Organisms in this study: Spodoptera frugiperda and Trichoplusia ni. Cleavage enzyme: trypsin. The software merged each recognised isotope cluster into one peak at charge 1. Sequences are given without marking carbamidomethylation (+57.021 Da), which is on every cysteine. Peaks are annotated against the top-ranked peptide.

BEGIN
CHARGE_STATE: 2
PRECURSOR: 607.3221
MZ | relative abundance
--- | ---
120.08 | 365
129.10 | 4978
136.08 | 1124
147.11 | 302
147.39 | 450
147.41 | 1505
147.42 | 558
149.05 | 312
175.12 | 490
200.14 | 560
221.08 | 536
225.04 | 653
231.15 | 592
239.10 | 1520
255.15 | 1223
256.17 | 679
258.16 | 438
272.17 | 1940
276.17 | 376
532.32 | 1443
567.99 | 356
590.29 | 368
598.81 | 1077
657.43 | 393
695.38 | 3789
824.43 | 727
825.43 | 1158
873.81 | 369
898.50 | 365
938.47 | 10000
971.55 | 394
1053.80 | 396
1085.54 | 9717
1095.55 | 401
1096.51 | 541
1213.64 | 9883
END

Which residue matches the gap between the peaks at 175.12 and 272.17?
A residue mass of 97.05, that of proline (P), matches the observed gap of 97.05.

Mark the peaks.
m/z 175.12: y1 +R
m/z 272.17: y2 +P
m/z 532.32: y4 +FI
m/z 695.38: y5 +Y
m/z 824.43: y6 +E
m/z 938.47: y7 +N
m/z 1085.54: y8 +F
m/z 276.17: b2 +KF
m/z 255.15: y2-17
m/z 258.16: b2-18
m/z 598.81: precursor-17^2
m/z 1213.64: precursor
m/z 120.08: imm(F)
m/z 136.08: imm(Y)

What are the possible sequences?
KFNEYFIPR
ID confidence: confident
Runners-up: none close

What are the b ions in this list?
b2.

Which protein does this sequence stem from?
Uncharacterized protein LOC113501095 isoform X1 (LOC113501095, A0A7E5WB21, Trichoplusia ni), residues 91 to 99.

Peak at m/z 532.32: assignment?
You are looking at y4 at m/z 532.32, which corresponds to the last 4 residues (FIPR), charge 1+.